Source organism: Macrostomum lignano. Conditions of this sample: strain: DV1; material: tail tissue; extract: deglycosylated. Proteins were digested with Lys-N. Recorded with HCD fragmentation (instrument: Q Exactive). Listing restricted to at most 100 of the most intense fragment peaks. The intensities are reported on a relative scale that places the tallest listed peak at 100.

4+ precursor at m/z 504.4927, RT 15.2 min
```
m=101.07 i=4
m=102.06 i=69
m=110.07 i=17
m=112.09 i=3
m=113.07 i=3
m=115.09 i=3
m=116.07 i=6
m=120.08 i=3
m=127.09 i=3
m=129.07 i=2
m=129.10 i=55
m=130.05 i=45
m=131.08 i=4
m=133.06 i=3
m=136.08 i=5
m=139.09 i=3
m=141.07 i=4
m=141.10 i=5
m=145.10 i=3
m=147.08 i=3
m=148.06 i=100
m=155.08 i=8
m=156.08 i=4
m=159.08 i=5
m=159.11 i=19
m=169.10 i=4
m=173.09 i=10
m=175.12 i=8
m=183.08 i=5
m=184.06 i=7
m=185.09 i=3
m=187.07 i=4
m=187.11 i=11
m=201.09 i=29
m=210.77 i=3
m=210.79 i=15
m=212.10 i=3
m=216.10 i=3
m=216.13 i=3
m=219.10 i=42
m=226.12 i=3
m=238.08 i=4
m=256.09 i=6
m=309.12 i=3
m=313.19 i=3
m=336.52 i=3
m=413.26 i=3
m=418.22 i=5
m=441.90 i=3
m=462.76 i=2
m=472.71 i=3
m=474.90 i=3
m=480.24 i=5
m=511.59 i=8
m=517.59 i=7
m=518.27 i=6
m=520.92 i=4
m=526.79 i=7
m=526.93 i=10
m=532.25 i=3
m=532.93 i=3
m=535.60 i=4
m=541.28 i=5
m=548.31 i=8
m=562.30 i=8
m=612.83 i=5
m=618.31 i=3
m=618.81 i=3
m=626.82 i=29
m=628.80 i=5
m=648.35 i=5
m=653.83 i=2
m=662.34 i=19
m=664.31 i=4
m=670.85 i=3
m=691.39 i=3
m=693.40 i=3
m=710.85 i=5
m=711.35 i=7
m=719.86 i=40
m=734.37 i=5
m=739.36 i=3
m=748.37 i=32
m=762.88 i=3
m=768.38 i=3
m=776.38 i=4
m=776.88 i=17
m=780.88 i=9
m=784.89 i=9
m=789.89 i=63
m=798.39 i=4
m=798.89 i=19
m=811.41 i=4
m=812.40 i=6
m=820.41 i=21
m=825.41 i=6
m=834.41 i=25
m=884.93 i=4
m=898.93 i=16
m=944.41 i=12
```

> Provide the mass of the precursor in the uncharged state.
Taking the proton mass 1.00728 off the m/z and then multiplying by 4 gives 2013.942 Da.

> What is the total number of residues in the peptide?
18 residues.

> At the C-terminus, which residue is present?
Glutamate, symbol E.

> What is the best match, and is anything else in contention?
1. KQRPREEQAEADGTAEAE (confidence 99%)

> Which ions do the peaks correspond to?
148.06 is y1+; 219.10 is y2+; 413.26 is b3+; 462.76 is b7++; 526.79 is b8++; 562.30 is b9++; 626.82 is b10++; 418.22 is b10+++; 662.34 is b11++; 441.90 is b11+++; 719.86 is b12++; 480.24 is b12+++; 748.37 is b13++; 798.89 is b14++; 532.93 is b14+++; 834.41 is b15++; 898.93 is b16++; 130.05 is y1-H2O+; 201.09 is y2-H2O+; 518.27 is b8-NH3++; 618.31 is b10-NH3++; 653.83 is b11-NH3++; 710.85 is b12-H2O++; 711.35 is b12-NH3++; 739.36 is b13-H2O++; 789.89 is b14-H2O++; 825.41 is b15-H2O++; 131.08 is int. GT-CO; 141.07 is int. GT-H2O; 145.10 is int. TA-CO; 155.08 is int. TA-H2O; 159.08 is int. GT; 173.09 is int. TA; 187.07 is int. AD; 101.07 is immonium Q; 102.06 is immonium E; 112.09 is immonium R-NH3

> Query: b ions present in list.
b3, b7, b8, b9, b10, b11, b12, b13, b14, b15 and b16.

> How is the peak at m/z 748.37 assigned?
It is b13++ at m/z 748.37: the first 13 residues (KQRPREEQAEADG), charge 2+.